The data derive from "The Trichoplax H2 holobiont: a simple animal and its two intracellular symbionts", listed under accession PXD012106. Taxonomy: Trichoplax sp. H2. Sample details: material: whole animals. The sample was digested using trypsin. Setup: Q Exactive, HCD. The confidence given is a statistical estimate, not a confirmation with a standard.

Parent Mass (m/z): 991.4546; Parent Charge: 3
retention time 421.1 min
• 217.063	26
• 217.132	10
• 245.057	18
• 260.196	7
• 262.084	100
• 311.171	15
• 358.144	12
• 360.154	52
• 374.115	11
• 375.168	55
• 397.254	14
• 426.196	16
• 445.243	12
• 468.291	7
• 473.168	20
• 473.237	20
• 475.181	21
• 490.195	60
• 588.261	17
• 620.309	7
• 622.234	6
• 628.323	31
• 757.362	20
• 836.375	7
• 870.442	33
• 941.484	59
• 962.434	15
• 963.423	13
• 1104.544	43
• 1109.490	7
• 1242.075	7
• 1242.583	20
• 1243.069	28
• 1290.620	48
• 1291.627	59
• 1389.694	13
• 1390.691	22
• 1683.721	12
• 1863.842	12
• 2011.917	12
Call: M[Oxidation]NLDPFDIFTDEEVWYALEC[Carbamidomethyl]AHLK (0.99)
Modifications: oxidation on M1 and carbamidomethylation on C20
Chemical formula: C135H194N30O42S2
Intensity explained: 81%
Bond coverage: 15 of 23
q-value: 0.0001
Measured neutral mass: 2971.342 Da
Residues whose order the peaks leave open: M1-N2, P5-I8, T10-E13, L23-K24
Annotation: {"y2": 260.196, "y3": 397.254, "y4": 468.291, "y5": 628.323, "y6": 757.362, "y7": 870.442, "y8": 941.484, "y9": 1104.544, "y10": 1290.620, "y11": 1389.694, "y15": 1863.842, "y20^2": 1242.075, "b2": 262.084, "b3": 375.168, "b4": 490.195, "b8": 962.434, "b9": 1109.490, "b2-17": 245.057, "b3-64": 311.171, "b3-17": 358.144, "b4-64": 426.196, "b4-17": 473.168, "int. DPF": 360.154, "int. DEE": 374.115, "int. LDPF": 473.237, "int. DPFD": 475.181, "int. PFDIF": 620.309, "y10 13C": 1291.627}